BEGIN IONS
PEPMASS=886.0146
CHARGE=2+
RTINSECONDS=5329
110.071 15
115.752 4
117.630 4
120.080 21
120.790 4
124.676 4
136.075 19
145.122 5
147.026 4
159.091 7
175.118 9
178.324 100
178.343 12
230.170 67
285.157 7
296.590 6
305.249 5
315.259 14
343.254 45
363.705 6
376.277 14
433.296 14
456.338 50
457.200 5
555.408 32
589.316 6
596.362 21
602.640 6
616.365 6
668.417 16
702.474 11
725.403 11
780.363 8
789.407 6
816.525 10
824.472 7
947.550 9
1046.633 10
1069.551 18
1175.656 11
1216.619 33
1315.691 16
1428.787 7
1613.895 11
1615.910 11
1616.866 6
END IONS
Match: (tmt)-LLVFGGMVEYGK(tmt) (99%)
Modifications: a TMT 6/10/11-plex tag on the N-terminus and a TMT 6/10/11-plex tag on K12 | Molecular formula: C78[13C]8H137N15[15N]2O20S | Precursor mass error: -0.5 ppm | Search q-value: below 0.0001 | From protein: Host cell factor 1 (HCFC1, P51610) | Organism: Homo sapiens
Peak identities: 120.080: imm(F), 136.075: imm(Y), 230.170: intact tag, 315.259: a1, 343.254: b1, 376.277: y1, 433.296: y2, 456.338: b2, 555.408: b3, 596.362: y3, 702.474: b4, 725.403: y4, 816.525: b6, 824.472: y5, 947.550: b7, 1046.633: b8, 1069.551: y8, 1175.656: b9, 1216.619: y9, 1315.691: y10, 1428.787: y11

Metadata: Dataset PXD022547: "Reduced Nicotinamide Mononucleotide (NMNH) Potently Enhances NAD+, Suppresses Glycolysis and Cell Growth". The material is from Homo sapiens. Sample conditions: material: cultured cells. Peptides were produced with trypsin as the protease. Data were collected with HCD fragmentation on Orbitrap Fusion Lumos.